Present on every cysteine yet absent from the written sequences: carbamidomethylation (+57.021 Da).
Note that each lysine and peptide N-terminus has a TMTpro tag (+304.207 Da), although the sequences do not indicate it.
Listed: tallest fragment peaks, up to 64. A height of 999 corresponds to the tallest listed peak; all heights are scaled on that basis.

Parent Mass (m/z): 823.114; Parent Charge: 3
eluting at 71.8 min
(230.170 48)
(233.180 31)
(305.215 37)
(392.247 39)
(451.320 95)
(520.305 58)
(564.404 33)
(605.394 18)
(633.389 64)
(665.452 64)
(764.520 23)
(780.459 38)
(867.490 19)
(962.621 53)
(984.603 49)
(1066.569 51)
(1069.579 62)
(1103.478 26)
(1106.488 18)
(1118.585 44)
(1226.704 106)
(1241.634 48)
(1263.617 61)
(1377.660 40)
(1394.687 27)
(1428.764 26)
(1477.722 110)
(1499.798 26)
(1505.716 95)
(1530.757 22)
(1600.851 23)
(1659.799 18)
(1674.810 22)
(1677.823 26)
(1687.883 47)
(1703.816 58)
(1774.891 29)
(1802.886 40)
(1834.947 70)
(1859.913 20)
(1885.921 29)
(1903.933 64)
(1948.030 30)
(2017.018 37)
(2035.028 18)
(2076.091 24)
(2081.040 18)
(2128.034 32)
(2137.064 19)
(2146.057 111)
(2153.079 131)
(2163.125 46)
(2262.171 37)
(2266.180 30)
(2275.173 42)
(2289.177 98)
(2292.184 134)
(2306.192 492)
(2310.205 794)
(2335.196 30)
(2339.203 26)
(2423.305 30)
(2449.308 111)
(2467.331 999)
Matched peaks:
451.320,y1 +K
564.404,y2 +I
665.452,y3 +T
764.520,y4 +V
962.621,y6 +PT
1428.764,y10
1499.798,y11 +A
1600.851,y12 +T
1687.883,y13 +S
1834.947,y14 +F
1948.030,y15 +I
2076.091,y16 +Q
392.247,b1 +S
520.305,b2 +Q
633.389,b3 +I
780.459,b4 +F
867.490,b5 +S
1263.617,b9
1377.660,b10 +N
1505.716,b11 +Q
1703.816,b13 +PT
1802.886,b14 +V
1903.933,b15 +T
2017.018,b16 +I
1885.921,b15-H2O
605.394,a3
1477.722,a11
1774.891,a14
2467.331,precursor
305.215,whole tag
ID: SQIFSTASDNQPTVTIK with a sodium ion in place of a proton (+21.982 Da) (unlocalised)
Est. probability: 90%
Competing matches: none in contention
Source protein: Endoplasmic reticulum chaperone BiP (Hspa5, P06761); Location: 448-464; Precursor neutral mass: 2466.320 Da

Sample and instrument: The biological source of the sample is Rattus norvegicus. Sample conditions: material: hippocampus; time: aged (70 weeks old at start); tmt mix: ethanol gavage and water gavage rats; fraction: 8. Digested with trypsin. MS instrument: Q Exactive HF.